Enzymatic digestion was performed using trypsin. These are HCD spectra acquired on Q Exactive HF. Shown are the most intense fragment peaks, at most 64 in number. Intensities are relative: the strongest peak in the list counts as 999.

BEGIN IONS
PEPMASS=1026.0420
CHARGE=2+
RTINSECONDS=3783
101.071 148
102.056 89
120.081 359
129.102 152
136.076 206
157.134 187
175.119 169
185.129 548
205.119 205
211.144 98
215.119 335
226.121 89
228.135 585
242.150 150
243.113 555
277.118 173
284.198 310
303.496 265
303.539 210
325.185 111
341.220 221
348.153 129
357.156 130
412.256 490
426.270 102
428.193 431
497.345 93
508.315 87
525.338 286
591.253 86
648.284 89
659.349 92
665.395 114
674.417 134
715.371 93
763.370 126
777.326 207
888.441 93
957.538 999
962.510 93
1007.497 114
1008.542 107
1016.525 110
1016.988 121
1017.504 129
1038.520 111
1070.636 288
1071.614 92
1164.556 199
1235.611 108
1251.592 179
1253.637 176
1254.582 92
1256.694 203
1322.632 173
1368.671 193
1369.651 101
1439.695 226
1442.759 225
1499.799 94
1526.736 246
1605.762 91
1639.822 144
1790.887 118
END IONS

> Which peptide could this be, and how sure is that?
1) AIVQLSADSKPLEFFEASV: near certain, 99%

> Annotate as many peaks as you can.
| m/z | ion |
|---|---|
| 205.119 | y_2 |
| 1038.520 | y_9 |
| 1253.637 | y_11 |
| 1368.671 | y_12 |
| 1439.695 | y_13 |
| 1526.736 | y_14 |
| 1639.822 | y_15 |
| 185.129 | b_2 |
| 284.198 | b_3 |
| 412.256 | b_4 |
| 525.338 | b_5 |
| 1499.799 | b_14 |
| 1235.611 | y_11-H2O |
| 508.315 | b_5-NH3 |
| 665.395 | b_7-H2O |
| 157.134 | a_2 |
| 497.345 | a_5 |
| 341.220 | int. IVQ |
| 348.153 | int. FEA |
| 426.270 | int. SKPL |
| 763.370 | int. PLEFFE |
| 101.071 | imm. Q |
| 102.056 | imm. E |
| 120.081 | imm. F |

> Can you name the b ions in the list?
b2, b3, b4, b5 and b14.